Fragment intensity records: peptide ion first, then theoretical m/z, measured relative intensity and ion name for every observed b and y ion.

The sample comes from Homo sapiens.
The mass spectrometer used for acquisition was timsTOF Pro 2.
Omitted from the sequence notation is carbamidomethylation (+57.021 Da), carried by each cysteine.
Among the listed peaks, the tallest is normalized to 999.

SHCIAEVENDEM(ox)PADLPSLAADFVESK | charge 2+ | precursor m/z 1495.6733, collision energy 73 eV
m/z:363.1874 h:749 id:y3 / m/z:385.1289 h:999 id:b3 / m/z:462.2558 h:868 id:y4 / m/z:498.2129 h:690 id:b4 / m/z:569.2501 h:714 id:b5 / m/z:609.3243 h:606 id:y5 /
m/z:698.2927 h:500 id:b6 / m/z:724.3512 h:690 id:y6 / m/z:795.3883 h:571 id:y7 / m/z:797.3610 h:571 id:b7 / m/z:866.4254 h:809 id:y8 / m/z:926.4036 h:666 id:b8 /
m/z:1040.4465 h:131 id:b9 / m/z:1066.5415 h:904 id:y10 / m/z:1155.4735 h:559 id:b10 / m/z:1163.5942 h:892 id:y11 / m/z:1276.6783 h:535 id:y12 / m/z:1284.5161 h:309 id:b11 /
m/z:1391.7053 h:749 id:y13 / m/z:1431.5515 h:701 id:b12 / m/z:1462.7424 h:559 id:y14 / m/z:1528.6042 h:535 id:b13 / m/z:1559.7952 h:559 id:y15 / m/z:1706.8306 h:274 id:y16 /
m/z:1714.6683 h:738 id:b15 / m/z:1827.7524 h:274 id:b16 / m/z:1835.8732 h:488 id:y17

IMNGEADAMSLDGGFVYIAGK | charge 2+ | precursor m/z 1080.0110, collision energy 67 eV
m/z:545.2388 h:676 id:b5 / m/z:551.3188 h:441 id:y5 / m/z:650.3872 h:401 id:y6 / m/z:731.3029 h:353 id:b7 / m/z:797.4556 h:646 id:y7 / m/z:802.3400 h:392 id:b8 /
m/z:854.4771 h:685 id:y8 / m/z:911.4985 h:999 id:y9

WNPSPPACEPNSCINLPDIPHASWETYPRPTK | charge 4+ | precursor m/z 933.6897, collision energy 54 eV
m/z:785.3940 h:184 id:y13^2 / m/z:1241.6128 h:447 id:y21^2 / m/z:1250.5259 h:526 id:b11 / m/z:1264.6321 h:618 id:y10 / m/z:1298.6343 h:552 id:y22^2 / m/z:1335.6692 h:697 id:y11 /
m/z:1337.5579 h:355 id:b12 / m/z:1569.7809 h:999 id:y13